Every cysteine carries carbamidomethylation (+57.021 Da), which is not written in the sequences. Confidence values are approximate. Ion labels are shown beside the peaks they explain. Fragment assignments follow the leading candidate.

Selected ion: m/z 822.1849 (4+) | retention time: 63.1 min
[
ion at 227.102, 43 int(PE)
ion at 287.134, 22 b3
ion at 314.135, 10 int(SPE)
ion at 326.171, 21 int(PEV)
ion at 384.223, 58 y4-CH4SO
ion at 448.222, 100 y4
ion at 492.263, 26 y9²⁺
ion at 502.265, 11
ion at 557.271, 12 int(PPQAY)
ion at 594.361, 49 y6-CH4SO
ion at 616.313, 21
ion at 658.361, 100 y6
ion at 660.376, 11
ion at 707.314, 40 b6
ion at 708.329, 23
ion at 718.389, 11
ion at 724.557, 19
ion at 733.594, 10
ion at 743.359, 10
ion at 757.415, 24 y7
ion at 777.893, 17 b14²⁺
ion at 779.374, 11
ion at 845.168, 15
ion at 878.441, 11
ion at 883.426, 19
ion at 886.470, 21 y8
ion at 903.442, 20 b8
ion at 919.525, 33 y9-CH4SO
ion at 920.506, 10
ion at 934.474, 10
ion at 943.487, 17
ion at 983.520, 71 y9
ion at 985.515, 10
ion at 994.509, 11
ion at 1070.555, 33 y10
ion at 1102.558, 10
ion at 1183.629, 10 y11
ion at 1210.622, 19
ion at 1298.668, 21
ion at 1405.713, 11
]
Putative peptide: TGQFCLPVSLEKPPQAYSVLSPEVPLPGM[Oxidation]K
Confidence: 90%
Mods: oxidation on M29
Formula: C149H237N35O44S2
Mass error: +8.5 ppm
Backbone bonds with an ion: 11 of 29
Organism: Homo sapiens
Precursor neutral mass: 3284.710 Da

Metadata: Sample organism: Homo sapiens. Recorded for this sample: strain: HEK293T; material: cells; treatment: paclitaxel (mitotic arrest); time: mitosis; medium: DMEM with 10% fetal bovine serum; extract: anti-FLAG immunoprecipitation, in-gel digest. The protease here was trypsin. Precursors were fragmented using HCD; instrument: Q Exactive HF.